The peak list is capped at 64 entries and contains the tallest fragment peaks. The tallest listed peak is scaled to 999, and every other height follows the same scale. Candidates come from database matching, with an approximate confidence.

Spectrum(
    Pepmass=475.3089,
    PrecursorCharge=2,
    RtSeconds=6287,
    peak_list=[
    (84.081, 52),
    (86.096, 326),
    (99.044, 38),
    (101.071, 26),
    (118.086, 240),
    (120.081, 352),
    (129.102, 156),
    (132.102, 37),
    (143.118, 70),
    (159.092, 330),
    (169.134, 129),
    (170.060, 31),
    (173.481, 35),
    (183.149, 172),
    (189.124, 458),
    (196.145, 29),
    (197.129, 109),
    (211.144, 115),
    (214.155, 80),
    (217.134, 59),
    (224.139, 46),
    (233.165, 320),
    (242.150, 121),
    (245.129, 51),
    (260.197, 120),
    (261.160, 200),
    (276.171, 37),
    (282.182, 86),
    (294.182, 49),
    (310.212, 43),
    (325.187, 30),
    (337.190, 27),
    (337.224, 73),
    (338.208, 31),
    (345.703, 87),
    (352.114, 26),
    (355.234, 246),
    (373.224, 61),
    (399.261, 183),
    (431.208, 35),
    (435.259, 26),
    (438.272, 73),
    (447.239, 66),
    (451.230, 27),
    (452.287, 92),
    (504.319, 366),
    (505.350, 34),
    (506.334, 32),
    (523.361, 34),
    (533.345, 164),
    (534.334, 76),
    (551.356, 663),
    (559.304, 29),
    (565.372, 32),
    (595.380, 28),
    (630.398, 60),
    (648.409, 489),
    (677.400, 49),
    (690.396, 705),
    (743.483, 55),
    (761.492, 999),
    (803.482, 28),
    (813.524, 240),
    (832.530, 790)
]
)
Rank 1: QLLPVPIAV (almost certain)
Formula: C46H80N10O11
Calculated mass: 948.6008 Da
Error: +2.6 ppm
Cleavages seen: 7 of 8
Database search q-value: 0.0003
Protein match: Transmembrane protein 245 (TMEM245, Q9H330)
Protein positions: 376-384
Protein's organism: Homo sapiens
Precursor neutral mass: 948.603 Da
Order not fixed by the main ion series: Q1-L2
What each peak is: 761.492 b7, 832.530 b8, 551.356 b5, 648.409 b6, 189.124 y2, 86.096 L/I immonium, 355.234 b3, 118.086 y1, 399.261 y4, 183.149 int(LP-CO), 533.345 b5-H2O, 169.134 int(PV-CO), 242.150 b2, 211.144 int(LP), 197.129 int(PV), 452.287 b4, 282.182 int(PIA), 214.155 a2, 534.334 b5-NH3, 337.224 b3-H2O, 630.398 b6-H2O, 743.483 b7-H2O, 294.182 int(PVP), 224.139 b2-H2O, 310.212 int(LPV), 523.361 a5, 338.208 b3-NH3, 595.380 y6, 101.071 a1, 435.259 b4-NH3

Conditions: This one is from Homo sapiens. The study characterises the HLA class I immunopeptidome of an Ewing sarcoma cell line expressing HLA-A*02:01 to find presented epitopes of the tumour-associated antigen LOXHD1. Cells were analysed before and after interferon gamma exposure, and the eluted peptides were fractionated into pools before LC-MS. Sample conditions: run type: fraction series; strain: SK-N-MC expressing HLA-A*02:01; material: cells; health: Ewing sarcoma; treatment: untreated; extract: HLA class I peptides (bb7.2 immunoprecipitation); fraction: 6. Peptides analyzed as is, no protease digest. The peptides were measured on Orbitrap Fusion.